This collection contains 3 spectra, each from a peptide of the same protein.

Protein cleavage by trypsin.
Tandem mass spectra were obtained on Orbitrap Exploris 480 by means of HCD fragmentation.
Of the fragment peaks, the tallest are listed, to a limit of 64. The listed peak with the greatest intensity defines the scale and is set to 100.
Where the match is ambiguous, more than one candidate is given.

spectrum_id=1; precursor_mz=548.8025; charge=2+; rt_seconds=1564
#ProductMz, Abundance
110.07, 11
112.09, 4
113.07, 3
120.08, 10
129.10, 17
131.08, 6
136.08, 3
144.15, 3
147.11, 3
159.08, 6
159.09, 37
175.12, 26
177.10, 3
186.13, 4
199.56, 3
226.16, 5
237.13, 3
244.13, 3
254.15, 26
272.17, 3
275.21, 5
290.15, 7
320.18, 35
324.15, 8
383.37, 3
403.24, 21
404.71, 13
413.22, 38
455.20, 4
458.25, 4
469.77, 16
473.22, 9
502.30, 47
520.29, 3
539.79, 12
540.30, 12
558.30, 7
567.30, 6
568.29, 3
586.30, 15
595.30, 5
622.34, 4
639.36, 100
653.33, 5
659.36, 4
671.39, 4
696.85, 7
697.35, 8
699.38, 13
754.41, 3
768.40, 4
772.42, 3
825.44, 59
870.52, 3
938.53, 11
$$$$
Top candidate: GTLWHVLDR (confident)
Interpreted peaks:
639.36	y5
825.44	y6
502.30	y4
413.22	y6++
159.09	W immonium
320.18	y5++
175.12	y1
254.15	b3-H2O
403.24	y3
469.77	y7++
404.71	y6-NH3++
540.30	p-H2O++ isotope
539.79	p-H2O++
938.53	y7
110.07	H immonium
324.15	internal WH
290.15	y2
159.08	b2
131.08	a2
595.30	b5
112.09	R-NH3 immonium
237.13	internal HV
520.29	y8++

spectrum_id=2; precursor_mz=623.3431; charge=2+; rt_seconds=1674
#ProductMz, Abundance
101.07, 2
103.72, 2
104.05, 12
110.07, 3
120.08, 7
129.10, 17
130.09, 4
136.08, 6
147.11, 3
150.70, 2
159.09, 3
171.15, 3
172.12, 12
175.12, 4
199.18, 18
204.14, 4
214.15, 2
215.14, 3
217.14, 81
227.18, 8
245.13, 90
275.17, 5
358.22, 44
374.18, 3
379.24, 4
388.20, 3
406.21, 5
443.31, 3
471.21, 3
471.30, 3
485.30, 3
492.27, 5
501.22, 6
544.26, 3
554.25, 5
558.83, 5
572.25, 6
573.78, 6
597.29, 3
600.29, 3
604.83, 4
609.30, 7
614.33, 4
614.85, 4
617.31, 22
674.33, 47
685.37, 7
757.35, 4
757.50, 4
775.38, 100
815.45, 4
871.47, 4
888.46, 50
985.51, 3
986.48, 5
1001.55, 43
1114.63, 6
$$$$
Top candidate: MLLITGPNMAGK (confident)
Interpreted peaks:
775.38	y8
245.13	b2
217.14	a2
888.46	y9
674.33	y7
358.22	b3
1001.55	y10
617.31	y6
199.18	internal LL-CO
129.10	y1-H2O
104.05	M immonium
227.18	internal LL
1114.63	y11
492.27	y10-H2O++
406.21	y4
275.17	y3
204.14	y2
130.09	y1-NH3
471.21	internal PNMAG
215.14	internal IT
147.11	y1
388.20	y4-H2O
600.29	y6-NH3

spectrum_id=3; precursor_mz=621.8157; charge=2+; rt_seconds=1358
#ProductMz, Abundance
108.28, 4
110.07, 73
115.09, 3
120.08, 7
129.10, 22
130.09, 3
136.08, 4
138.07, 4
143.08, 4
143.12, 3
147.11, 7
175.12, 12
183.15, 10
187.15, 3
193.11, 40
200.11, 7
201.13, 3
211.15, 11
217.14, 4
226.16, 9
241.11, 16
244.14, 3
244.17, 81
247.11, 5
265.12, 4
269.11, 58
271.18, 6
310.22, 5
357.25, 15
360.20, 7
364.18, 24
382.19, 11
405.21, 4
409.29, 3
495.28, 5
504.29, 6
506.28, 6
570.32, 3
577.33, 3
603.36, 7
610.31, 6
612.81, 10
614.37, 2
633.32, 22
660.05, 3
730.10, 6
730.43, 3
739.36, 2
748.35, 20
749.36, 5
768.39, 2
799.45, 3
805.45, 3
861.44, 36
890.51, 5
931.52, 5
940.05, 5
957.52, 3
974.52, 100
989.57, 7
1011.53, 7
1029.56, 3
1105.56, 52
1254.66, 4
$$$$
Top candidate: HMLLDEVTER (confident)
Interpreted peaks:
974.52	y8
110.07	H immonium
269.11	b2
1105.56	y9
861.44	y7
364.18	b3-H2O
633.32	y5
748.35	y6
241.11	a2
175.12	y1
382.19	b3
612.81	p-H2O++
504.29	y4
610.31	b5
495.28	b4
405.21	y3
201.13	internal VT
Probably mixed in: AAGVPIVVAVNKIDKPDANPDRVK, 4+, precursor 622.36. Ions: b2 143.08, y1 147.11, b3 200.11, y5 614.37, y7 799.45, y9 1011.53, y11 1254.66

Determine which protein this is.
DNA mismatch repair protein MutS (mutS, A0A4P6HQQ4, Solidesulfovibrio carbinolicus).

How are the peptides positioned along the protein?
HMLLDEVTER (269-278), GTLWHVLDR (293-301), MLLITGPNMAGK (617-628).

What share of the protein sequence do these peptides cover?
Residues covered: 31; residues in the protein: 887; coverage: 3%.